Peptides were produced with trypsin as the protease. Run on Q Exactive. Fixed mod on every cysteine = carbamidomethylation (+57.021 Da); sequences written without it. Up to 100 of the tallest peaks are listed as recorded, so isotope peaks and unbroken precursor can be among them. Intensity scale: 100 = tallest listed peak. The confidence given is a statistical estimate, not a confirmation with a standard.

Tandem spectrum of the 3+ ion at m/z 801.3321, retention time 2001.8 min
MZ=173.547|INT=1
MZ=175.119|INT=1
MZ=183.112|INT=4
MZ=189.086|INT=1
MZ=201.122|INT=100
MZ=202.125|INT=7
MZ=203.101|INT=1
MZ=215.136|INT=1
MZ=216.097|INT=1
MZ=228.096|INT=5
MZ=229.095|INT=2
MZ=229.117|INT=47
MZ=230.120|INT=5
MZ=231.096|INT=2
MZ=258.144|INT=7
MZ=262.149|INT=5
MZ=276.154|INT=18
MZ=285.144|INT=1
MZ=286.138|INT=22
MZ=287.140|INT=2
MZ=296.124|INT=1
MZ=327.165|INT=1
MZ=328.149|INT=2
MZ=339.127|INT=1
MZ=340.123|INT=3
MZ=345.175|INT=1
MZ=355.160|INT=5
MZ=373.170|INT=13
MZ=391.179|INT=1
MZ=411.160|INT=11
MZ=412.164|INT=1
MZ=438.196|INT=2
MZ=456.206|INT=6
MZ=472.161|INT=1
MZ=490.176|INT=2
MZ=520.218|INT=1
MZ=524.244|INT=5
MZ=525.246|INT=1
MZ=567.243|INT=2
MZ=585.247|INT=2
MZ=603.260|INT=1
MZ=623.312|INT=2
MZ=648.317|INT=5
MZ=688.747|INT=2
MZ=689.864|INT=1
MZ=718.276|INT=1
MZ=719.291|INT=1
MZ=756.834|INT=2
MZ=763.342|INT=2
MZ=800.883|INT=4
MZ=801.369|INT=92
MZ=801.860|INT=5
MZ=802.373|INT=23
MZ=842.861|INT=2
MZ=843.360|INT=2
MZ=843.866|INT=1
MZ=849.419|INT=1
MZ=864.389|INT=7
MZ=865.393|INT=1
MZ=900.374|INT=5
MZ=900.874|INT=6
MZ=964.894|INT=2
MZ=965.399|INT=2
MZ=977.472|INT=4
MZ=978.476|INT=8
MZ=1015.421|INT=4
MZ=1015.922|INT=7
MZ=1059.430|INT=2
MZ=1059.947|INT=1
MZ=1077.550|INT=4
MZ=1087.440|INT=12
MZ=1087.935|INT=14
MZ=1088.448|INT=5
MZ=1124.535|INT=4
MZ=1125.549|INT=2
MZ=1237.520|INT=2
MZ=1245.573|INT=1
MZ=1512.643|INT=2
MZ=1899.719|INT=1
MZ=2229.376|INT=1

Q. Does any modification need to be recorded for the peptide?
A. Nope.

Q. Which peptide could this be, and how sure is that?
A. DLGSTEDGDGTDDFLTDKEDEK (99%)

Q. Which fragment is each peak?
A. a2 = 201.122, b2 = 229.117, b3 = 286.138, y2 = 276.154, y20^2 13C = 1087.935, b4 = 373.170, y20^2 = 1087.440, a3 = 258.144, y7 = 864.389, a2 13C = 202.125, y18^2 13C = 1015.922, b5-H2O = 456.206, y16^2 13C = 900.874, y5 = 648.317, y16^2 = 900.374, b4-H2O = 355.160, b2 13C = 230.120, y9 = 1124.535, y8 = 977.472, y18^2 = 1015.421, y15^2 = 842.861, y13^2 = 756.834, y17^2 = 964.894, b3 13C = 287.140, y13 = 1512.643, y15^2 13C = 843.360, y17^2 13C = 965.399, b6-H2O = 585.247, y6 = 763.342, TE internal = 231.096, b7 = 718.276, y15^2 13C2 = 843.866, b6 = 603.260, y7 13C = 865.393, a4 = 345.175, TE-CO internal = 203.101, LT internal = 215.136, ST internal = 189.086, y4 = 520.218, y3 = 391.179

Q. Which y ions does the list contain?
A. y2, y3, y4, y5, y6, y7, y8, y9, y13, y15, y16, y17, y18 and y20.